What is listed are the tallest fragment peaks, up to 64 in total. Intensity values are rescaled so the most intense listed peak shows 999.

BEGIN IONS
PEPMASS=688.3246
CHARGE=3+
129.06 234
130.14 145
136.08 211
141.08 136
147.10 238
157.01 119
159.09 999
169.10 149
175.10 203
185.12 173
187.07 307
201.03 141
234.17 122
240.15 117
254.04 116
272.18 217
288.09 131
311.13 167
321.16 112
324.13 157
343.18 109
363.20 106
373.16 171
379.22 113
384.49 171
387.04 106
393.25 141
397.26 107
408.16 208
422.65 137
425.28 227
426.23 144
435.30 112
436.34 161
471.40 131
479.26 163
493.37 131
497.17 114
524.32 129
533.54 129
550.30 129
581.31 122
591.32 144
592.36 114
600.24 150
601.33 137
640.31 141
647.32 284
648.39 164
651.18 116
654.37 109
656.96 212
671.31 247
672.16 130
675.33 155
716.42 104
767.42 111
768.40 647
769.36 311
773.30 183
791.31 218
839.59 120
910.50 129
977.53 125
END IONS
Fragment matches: 175.10 [y(1)] | 272.18 [y(2)] | 311.13 [a(4)] | 321.16 [b(4)-H2O] | 343.18 [y(3)] | 408.16 [b(5)-H2O] | 471.40 [y(4)] | 493.37 [b(10)^2+] | 600.24 [y(5)] | 671.31 [y(6)] | 672.16 [y(6) isotope] | 768.40 [y(7)] | 769.36 [y(7) isotope] | 773.30 [b(8)-H2O] | 791.31 [b(8)] | 910.50 [y(9)]
Ranking: {"GPSPSS[Phospho]PTPPPAAAPAEQAPR": "about even, 45%", "GPSPSSPT[Phospho]PPPAAAPAEQAPR": "less likely, 30%", "GPS[Phospho]PSSPTPPPAAAPAEQAPR": "less likely, 15%"}
The peaks do not settle the modification site.
Protein: Glucocorticoid-induced transcript 1 protein (Glcci1, Q8K3I9)
Residues: 94-114
Species: Mus musculus
Precursor neutral mass: 2061.952 Da

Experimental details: Taxon: Mus musculus. Mass spectrometer used: Orbitrap Fusion Lumos. Fragment masses are of low resolution, good to about 0.5 m/z.